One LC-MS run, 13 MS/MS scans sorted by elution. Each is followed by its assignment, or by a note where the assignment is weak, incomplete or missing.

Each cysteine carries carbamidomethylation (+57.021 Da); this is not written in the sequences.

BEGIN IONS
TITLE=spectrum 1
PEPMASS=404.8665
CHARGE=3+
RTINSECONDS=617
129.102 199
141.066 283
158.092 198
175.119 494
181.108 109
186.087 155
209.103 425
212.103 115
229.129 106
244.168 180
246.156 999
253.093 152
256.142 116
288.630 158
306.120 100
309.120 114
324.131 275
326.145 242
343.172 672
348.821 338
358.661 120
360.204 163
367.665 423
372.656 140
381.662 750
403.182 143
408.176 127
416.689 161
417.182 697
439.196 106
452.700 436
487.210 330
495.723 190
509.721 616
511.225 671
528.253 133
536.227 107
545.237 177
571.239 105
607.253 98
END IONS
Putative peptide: not identified

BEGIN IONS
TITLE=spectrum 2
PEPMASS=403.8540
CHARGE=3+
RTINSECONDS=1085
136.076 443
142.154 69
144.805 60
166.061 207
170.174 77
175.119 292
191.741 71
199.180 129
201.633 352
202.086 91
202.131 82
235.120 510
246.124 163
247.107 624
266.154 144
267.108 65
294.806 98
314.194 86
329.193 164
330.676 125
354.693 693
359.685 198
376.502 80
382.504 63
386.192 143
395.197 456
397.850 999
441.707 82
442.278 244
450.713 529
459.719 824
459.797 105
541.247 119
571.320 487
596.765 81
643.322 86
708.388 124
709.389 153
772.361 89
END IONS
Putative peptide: QYEEEEARR
Estimated probability: 98%
Could also be: none
Error: -1.7 ppm
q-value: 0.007
What each peak is:
397.850 → precursor-H2O^3
459.719 → y(7)^2
450.713 → y(7)-H2O^2
395.197 → y(6)^2
136.076 → imm(Y)
201.633 → y(3)^2
175.119 → y(1)
266.154 → y(4)^2
386.192 → y(6)-H2O^2
330.676 → y(5)^2
541.247 → y(8)^2
772.361 → y(6)-NH3
643.322 → y(5)-NH3
314.194 → y(2)-NH3

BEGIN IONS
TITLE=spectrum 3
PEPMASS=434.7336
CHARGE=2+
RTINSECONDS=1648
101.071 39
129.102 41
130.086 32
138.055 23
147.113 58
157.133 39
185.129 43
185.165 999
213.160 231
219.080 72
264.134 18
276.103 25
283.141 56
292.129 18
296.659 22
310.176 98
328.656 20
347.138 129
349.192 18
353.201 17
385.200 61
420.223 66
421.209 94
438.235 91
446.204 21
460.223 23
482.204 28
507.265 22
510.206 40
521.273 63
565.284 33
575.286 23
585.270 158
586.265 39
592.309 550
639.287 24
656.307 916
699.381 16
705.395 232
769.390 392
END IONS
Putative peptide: VLAM[Oxidation]QYK
Estimated probability: 99%
Could also be: none
Error: +0.3 ppm
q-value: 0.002
What each peak is:
185.165 → a(2)
656.307 → y(5)
592.309 → y(5)-CH4SO
769.390 → y(6)
705.395 → y(6)-CH4SO
213.160 → b(2)
585.270 → y(4)
347.138 → internal AM[Oxidation]Q
310.176 → y(2)
421.209 → y(3)-NH3
438.235 → y(3)
219.080 → internal AM[Oxidation]
420.223 → y(3)-H2O
521.273 → y(4)-CH4SO
385.200 → y(6)^2
147.113 → y(1)
185.129 → internal LA
129.102 → y(1)-H2O
510.206 → internal AM[Oxidation]QY
101.071 → imm(Q)
157.133 → internal LA-CO
130.086 → y(1)-NH3
276.103 → internal M[Oxidation]Q
639.287 → y(5)-NH3
460.223 → internal LAM[Oxidation]Q
296.659 → y(5)-CH4SO^2
328.656 → y(5)^2
292.129 → internal QY
264.134 → internal QY-CO
353.201 → y(6)-CH4SO^2

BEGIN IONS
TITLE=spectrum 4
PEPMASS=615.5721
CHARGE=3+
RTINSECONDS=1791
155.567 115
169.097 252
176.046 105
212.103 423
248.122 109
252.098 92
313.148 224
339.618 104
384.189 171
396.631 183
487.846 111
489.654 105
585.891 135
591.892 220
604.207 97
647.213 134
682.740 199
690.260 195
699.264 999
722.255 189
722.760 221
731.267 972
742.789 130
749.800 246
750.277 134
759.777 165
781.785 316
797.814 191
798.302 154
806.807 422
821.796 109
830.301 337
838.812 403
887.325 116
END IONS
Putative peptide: no reliable match

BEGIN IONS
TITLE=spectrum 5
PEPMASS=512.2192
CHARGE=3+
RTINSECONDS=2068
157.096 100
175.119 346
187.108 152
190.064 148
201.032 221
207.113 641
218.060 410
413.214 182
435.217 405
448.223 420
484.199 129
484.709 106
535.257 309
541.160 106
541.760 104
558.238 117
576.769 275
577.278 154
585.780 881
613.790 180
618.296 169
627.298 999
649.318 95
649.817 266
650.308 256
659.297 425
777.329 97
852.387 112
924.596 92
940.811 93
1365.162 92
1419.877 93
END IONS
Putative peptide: GCM[Oxidation]TAEYRYPDR
Estimated probability: 90%
Could also be: none
Error: +1.1 ppm
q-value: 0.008
What each peak is:
627.298 → y(10)-CH4SO^2
585.780 → y(9)^2
659.297 → y(10)^2
218.060 → b(2)
435.217 → y(6)^2
175.119 → y(1)
535.257 → y(8)^2
190.064 → a(2)

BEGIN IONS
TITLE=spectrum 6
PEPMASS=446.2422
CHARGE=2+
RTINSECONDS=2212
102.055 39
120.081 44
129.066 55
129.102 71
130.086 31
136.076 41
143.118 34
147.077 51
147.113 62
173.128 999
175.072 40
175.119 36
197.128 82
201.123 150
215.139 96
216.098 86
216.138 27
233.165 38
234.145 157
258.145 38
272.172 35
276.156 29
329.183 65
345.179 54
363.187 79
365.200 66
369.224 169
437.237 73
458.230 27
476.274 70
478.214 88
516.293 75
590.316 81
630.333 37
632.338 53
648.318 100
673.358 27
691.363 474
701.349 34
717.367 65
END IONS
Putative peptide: SLTNLESK
Estimated probability: 98%
Could also be: none
Error: -1.2 ppm
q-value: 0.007
What each peak is:
173.128 → a(2)
691.363 → y(6)
234.145 → y(2)
201.123 → b(2)
215.139 → internal LT
216.098 → internal TN
197.128 → internal LT-H2O
590.316 → y(5)
363.187 → y(3)
437.237 → precursor-H2O^2
129.102 → y(1)-H2O
476.274 → y(4)
329.183 → internal LTN
147.113 → y(1)
345.179 → y(3)-H2O
102.055 → imm(E)
130.086 → y(1)-NH3
673.358 → y(6)-H2O

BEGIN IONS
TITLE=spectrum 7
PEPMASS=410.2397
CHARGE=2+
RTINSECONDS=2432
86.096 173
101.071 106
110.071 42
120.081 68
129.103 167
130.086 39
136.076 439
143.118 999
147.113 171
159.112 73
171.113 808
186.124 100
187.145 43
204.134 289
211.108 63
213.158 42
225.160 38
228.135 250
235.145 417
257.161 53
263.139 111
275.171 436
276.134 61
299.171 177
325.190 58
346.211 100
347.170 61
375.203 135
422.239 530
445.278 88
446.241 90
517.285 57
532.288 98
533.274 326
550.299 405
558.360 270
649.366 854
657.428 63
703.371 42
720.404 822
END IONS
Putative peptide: VAVQFAGK
Estimated probability: 99%
Could also be: none
Error: -0.2 ppm
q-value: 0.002
What each peak is:
143.118 → a(2)
649.366 → y(6)
720.404 → y(7)
171.113 → b(2)
422.239 → y(4)
275.171 → y(3)
550.299 → y(5)
533.274 → y(5)-NH3
204.134 → y(2)
228.135 → internal VQ
299.171 → internal AVQ
147.113 → y(1)
129.103 → y(1)-H2O
375.203 → internal VQF
101.071 → imm(Q)
186.124 → y(2)-H2O
446.241 → internal AVQF
120.081 → imm(F)
276.134 → internal QF
347.170 → internal QFA
325.190 → y(6)^2
257.161 → y(3)-H2O
703.371 → y(7)-NH3
130.086 → y(1)-NH3

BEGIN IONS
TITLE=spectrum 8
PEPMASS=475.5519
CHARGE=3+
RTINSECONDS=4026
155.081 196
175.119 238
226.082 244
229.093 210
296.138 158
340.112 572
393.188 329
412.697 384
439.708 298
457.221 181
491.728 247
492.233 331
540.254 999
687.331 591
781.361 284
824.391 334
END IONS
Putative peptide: not identified

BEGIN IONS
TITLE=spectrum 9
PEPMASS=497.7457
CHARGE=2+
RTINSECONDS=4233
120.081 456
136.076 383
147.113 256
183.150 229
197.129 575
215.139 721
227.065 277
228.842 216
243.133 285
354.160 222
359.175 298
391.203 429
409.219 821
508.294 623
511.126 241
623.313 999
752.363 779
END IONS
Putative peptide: ELEDVFSR
Estimated probability: 85%
Could also be: another sequence or form, 15%
Error: +0.1 ppm
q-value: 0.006
What each peak is:
623.313 → y(5)
409.219 → y(3)
752.363 → y(6)
215.139 → a(2)
120.081 → imm(F)
243.133 → b(2)

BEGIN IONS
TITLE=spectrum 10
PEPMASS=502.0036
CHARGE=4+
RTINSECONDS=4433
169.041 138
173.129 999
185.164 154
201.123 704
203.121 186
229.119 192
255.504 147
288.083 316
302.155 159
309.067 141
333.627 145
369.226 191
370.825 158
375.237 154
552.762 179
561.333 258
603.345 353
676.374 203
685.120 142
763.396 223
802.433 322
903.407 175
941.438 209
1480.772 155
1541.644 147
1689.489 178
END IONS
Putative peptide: unidentified

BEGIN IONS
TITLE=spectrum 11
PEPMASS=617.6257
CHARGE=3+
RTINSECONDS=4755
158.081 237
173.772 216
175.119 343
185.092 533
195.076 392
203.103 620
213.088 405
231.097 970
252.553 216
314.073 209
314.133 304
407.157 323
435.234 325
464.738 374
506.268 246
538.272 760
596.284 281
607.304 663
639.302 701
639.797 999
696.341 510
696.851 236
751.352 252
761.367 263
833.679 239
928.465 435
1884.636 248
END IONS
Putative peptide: ETTELSDFGADHLIM[Oxidation]R
Estimated probability: 90%
Could also be: none
Error: +2.0 ppm
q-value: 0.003
What each peak is:
231.097 → b(2)
538.272 → y(9)^2
639.302 → y(11)^2
607.304 → y(11)-CH4SO^2
203.103 → a(2)
928.465 → y(8)
213.088 → b(2)-H2O
464.738 → y(8)^2
175.119 → y(1)
435.234 → y(3)
407.157 → internal SDFG
314.133 → b(3)-H2O
751.352 → y(13)-H2O^2
506.268 → y(9)-CH4SO^2

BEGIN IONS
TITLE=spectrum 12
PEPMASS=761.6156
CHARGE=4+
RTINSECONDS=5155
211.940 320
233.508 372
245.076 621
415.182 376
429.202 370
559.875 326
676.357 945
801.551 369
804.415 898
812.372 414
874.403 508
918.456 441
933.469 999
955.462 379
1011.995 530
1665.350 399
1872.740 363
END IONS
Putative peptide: IADEVAM[Oxidation]QFLTGREDVM[Oxidation]ATEQSNTGGLK
Estimated probability: 90%
Could also be: none
Error: +1.9 ppm
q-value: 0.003
What each peak is:
933.469 → y(9)
676.357 → y(7)
804.415 → y(8)
245.076 → internal DE
1011.995 → y(19)^2
874.403 → b(8)
955.462 → y(18)^2
415.182 → internal ADEV
429.202 → b(4)

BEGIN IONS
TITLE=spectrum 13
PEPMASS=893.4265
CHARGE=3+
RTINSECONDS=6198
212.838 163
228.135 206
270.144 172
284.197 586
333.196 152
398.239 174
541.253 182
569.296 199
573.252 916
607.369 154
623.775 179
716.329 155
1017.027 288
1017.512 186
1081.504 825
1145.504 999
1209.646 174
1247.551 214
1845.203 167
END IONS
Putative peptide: GIIINISSIAGDDYTPNM[Oxidation]AM[Oxidation]YSATK
Estimated probability: 60%
Could also be: another sequence or form, 40%
What each peak is:
1145.504 → y(10)
573.252 → y(10)^2
1081.504 → y(10)-CH4SO
284.197 → b(3)
228.135 → internal IN
569.296 → y(5)
541.253 → y(10)-CH4SO^2
623.775 → y(11)^2
716.329 → y(6)

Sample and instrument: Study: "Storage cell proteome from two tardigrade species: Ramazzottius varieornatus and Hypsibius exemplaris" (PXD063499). The study covers Ramazzottius varieornatus and Hypsibius exemplaris. Sample details: material: storage cells; treatment: starved 48 h. Protease used: trypsin. Fragmentation by HCD; spectra measured on Orbitrap Exploris 480.